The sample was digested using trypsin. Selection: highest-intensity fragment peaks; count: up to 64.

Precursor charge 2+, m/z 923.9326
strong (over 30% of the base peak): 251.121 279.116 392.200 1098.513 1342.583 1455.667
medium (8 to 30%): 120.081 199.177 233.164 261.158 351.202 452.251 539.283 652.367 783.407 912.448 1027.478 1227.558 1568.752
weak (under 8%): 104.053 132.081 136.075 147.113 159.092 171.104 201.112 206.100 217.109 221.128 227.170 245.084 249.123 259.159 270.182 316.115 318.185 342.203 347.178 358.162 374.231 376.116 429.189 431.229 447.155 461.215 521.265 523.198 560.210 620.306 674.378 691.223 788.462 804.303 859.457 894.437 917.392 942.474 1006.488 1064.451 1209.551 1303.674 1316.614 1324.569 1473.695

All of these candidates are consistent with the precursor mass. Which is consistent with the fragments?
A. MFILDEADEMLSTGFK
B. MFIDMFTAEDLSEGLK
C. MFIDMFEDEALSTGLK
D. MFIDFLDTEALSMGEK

A
Looking at matched b and y ions, we get 17 for A, 5 for B, 6 for C and 5 for D.

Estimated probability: 0.99
Peak identities: 104.053 = imm(M), 120.081 = imm(F), 147.113 = y1, 233.164 = int. FI-CO, 251.121 = a2, 261.158 = int. FI, 279.116 = b2, 316.115 = int. DEA, 342.203 = int. ILD, 351.202 = y3, 358.162 = int. LDE, 376.116 = int. DEM, 392.200 = b3, 447.155 = int. ADEM, 452.251 = y4, 539.283 = y5, 620.306 = b5, 652.367 = y6, 783.407 = y7, 894.437 = y8-H2O, 912.448 = y8, 1027.478 = y9, 1064.451 = b9, 1098.513 = y10, 1209.551 = y11-H2O, 1227.558 = y11, 1324.569 = y12-H2O, 1342.583 = y12, 1455.667 = y13, 1568.752 = y14